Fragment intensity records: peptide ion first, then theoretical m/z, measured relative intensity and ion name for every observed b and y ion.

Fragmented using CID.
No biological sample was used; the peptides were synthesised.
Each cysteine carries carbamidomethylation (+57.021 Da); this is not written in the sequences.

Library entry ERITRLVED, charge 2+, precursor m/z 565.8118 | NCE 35
- (263.087 2) (y2)
- (286.151 4) (b2)
- (328.696 6) (b5²⁺)
- (362.156 3) (y3)
- (385.238 4) (b6²⁺)
- (434.772 17) (b7²⁺)
- (475.240 1) (y4)
- (499.293 39) (b8²⁺)
- (500.283 20) (b4)
- (501.291 100) (y8²⁺)
- (631.341 2) (y5)
- (656.384 1) (b5)
- (732.389 6) (y6)
- (845.473 16) (y7)

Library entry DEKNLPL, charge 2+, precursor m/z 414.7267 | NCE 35
- (229.155 100) (y2)
- (245.077 17) (b2)
- (292.692 1) (y5²⁺)
- (342.239 4) (y3)
- (349.179 54) (b6²⁺)
- (357.213 4) (y6²⁺)
- (373.172 2) (b3)
- (456.282 1) (y4)
- (487.215 3) (b4)
- (584.377 52) (y5)
- (600.299 99) (b5)
- (697.352 2) (b6)

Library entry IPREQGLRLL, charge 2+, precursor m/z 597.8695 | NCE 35
- (245.186 2) (y2)
- (350.229 1) (y6²⁺)
- (367.245 4) (b3)
- (401.287 2) (y3)
- (475.780 34) (b8²⁺)
- (492.801 15) (y8²⁺)
- (496.288 7) (b4)
- (514.371 2) (y4)
- (532.322 8) (b9²⁺)
- (541.327 100) (y9²⁺)
- (571.393 6) (y5)
- (624.346 2) (b5)
- (681.368 4) (b6)
- (699.451 11) (y6)
- (794.452 6) (b7)
- (828.494 12) (y7)

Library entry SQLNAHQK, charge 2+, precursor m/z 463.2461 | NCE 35
- (147.113 2) (y1)
- (216.098 51) (b2)
- (275.171 12) (y2)
- (329.182 12) (b3)
- (355.701 6) (y6²⁺)
- (390.193 1) (b7²⁺)
- (412.230 16) (y3)
- (419.730 7) (y7²⁺)
- (443.225 4) (b4)
- (483.267 13) (y4)
- (514.262 5) (b5)
- (597.310 49) (y5)
- (651.321 26) (b6)
- (710.394 100) (y6)
- (779.379 13) (b7)

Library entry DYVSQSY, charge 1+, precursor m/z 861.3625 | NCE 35
- (279.098 8) (b2)
- (378.166 15) (b3)
- (397.172 14) (y3)
- (465.198 21) (b4)
- (484.204 19) (y4)
- (583.272 12) (y5)
- (593.257 41) (b5)
- (680.289 100) (b6)
- (746.336 2) (y6)

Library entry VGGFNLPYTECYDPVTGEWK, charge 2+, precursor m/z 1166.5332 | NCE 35
- (475.230 1) (b5)
- (588.314 9) (b6)
- (620.304 4) (y5)
- (816.425 30) (y7)
- (848.430 2) (b8)
- (872.880 7) (y14²⁺)
- (929.422 5) (y15²⁺)
- (931.452 8) (y8)
- (949.478 4) (b9)
- (986.443 4) (y16²⁺)
- (1059.978 4) (y17²⁺)
- (1078.520 6) (b10)
- (1088.488 2) (y18²⁺)
- (1094.515 4) (y9)
- (1116.999 5) (y19²⁺)
- (1254.546 16) (y10)
- (1383.589 10) (y11)
- (1401.614 4) (b12)
- (1484.636 12) (y12)
- (1516.641 19) (b13)
- (1647.700 5) (y13)
- (1712.762 5) (b15)
- (1744.752 100) (y14)
- (1813.810 3) (b16)
- (1857.836 5) (y15)

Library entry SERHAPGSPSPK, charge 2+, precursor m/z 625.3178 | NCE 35
- (244.166 33) (y2)
- (331.198 6) (y3)
- (373.183 19) (b3)
- (411.696 6) (b8²⁺)
- (428.250 17) (y4)
- (439.230 1) (y9²⁺)
- (503.739 11) (b10²⁺)
- (510.242 14) (b4)
- (515.282 9) (y5)
- (517.281 60) (y10²⁺)
- (552.265 16) (b11²⁺)
- (572.304 7) (y6)
- (581.279 100) (b5)
- (581.802 24) (y11²⁺)
- (669.357 97) (y7)
- (678.332 6) (b6)
- (735.353 11) (b7)
- (740.394 21) (y8)
- (822.385 34) (b8)
- (877.453 30) (y9)
- (919.438 4) (b9)
- (1006.470 44) (b10)
- (1103.523 1) (b11)

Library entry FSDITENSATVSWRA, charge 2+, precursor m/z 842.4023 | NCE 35
- (246.156 2) (y2)
- (350.135 6) (b3)
- (432.235 13) (y3)
- (463.219 7) (b4)
- (519.267 100) (y4)
- (564.266 5) (b5)
- (618.336 17) (y5)
- (667.839 1) (y12²⁺)
- (693.309 9) (b6)
- (719.383 27) (y6)
- (725.352 4) (y13²⁺)
- (768.868 6) (y14²⁺)
- (790.421 30) (y7)
- (797.878 29) (b14²⁺)
- (807.352 8) (b7)
- (877.453 17) (y8)
- (894.384 6) (b8)
- (965.421 5) (b9)
- (991.496 19) (y9)
- (1066.469 7) (b10)
- (1120.538 15) (y10)
- (1165.537 23) (b11)
- (1221.586 28) (y11)
- (1252.569 5) (b12)
- (1334.670 2) (y12)
- (1438.649 2) (b13)

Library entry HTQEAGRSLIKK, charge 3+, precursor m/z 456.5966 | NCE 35
- (147.113 11) (y1)
- (239.114 7) (b2)
- (372.758 4) (y6²⁺)
- (388.292 4) (y3)
- (401.269 7) (y7²⁺)
- (434.207 7) (b8²⁺)
- (436.787 32) (y8²⁺)
- (490.749 18) (b9²⁺)
- (496.215 14) (b4)
- (501.376 7) (y4)
- (547.291 57) (b10²⁺)
- (565.338 21) (y10²⁺)
- (611.339 100) (b11²⁺)
- (615.862 29) (y11²⁺)
- (1093.575 4) (b10)

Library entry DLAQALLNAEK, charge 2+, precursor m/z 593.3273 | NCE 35
- (229.118 21) (b2)
- (276.155 13) (y2)
- (300.155 21) (b3)
- (347.193 20) (y3)
- (428.214 30) (b4)
- (443.753 9) (y8²⁺)
- (461.235 73) (y4)
- (479.272 27) (y9²⁺)
- (499.251 27) (b5)
- (535.814 1) (y10²⁺)
- (574.320 61) (y5)
- (612.335 35) (b6)
- (687.404 70) (y6)
- (725.419 55) (b7)
- (758.441 100) (y7)
- (839.462 13) (b8)
- (886.499 54) (y8)
- (910.499 18) (b9)
- (957.536 38) (y9)
- (1039.542 20) (b10)